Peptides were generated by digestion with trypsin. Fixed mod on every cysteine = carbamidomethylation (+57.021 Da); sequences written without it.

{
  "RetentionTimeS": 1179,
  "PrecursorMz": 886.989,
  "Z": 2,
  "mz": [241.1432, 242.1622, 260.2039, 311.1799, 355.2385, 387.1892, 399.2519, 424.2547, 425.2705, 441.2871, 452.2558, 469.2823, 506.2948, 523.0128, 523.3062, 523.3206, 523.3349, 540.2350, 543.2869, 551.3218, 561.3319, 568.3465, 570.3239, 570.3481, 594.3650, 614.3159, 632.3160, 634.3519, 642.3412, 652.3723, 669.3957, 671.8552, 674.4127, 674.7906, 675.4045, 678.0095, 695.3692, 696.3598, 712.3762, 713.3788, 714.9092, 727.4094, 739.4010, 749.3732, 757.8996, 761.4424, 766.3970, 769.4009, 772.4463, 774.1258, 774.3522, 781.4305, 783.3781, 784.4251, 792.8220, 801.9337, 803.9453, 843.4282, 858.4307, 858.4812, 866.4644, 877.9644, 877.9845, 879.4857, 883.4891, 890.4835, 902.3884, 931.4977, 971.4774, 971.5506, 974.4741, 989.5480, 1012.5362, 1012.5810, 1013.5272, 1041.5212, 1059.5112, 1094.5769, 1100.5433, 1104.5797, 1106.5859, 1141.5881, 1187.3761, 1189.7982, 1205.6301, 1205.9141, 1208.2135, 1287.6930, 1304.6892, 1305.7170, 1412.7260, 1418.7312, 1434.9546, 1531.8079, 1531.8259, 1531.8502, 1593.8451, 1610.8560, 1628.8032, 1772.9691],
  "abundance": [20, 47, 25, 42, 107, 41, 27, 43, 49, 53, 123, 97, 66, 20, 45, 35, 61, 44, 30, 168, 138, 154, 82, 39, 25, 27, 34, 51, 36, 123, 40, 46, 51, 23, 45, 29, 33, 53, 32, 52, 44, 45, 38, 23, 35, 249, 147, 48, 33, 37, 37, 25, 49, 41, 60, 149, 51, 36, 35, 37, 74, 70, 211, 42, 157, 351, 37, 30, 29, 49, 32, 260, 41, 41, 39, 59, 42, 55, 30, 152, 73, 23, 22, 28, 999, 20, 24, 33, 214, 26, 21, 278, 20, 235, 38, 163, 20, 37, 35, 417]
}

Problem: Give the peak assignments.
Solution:
561.33 → y5
674.41 → y6
761.44 → y7
890.48 → y8
989.55 → y9
1104.58 → y10
1205.63 → y11
1304.69 → y12
1418.73 → y13
1531.83 → y14
801.93 → y15(2+)
858.48 → y16(2+)
355.24 → b4
469.28 → b5
568.35 → b6
669.40 → b7
784.43 → b8
883.49 → b9
1012.54 → b10
1412.73 → b14
971.55 → y9-H2O
1287.69 → y12-NH3
757.90 → y14-NH3(2+)
452.26 → b5-NH3
551.32 → b6-NH3
652.37 → b7-NH3
766.40 → b8-H2O
866.46 → b9-NH3
877.98 → precursor-H2O(2+)
1772.97 → precursor

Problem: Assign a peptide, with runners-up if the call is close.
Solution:
- GLALNVTDVESIEATLK (0.99)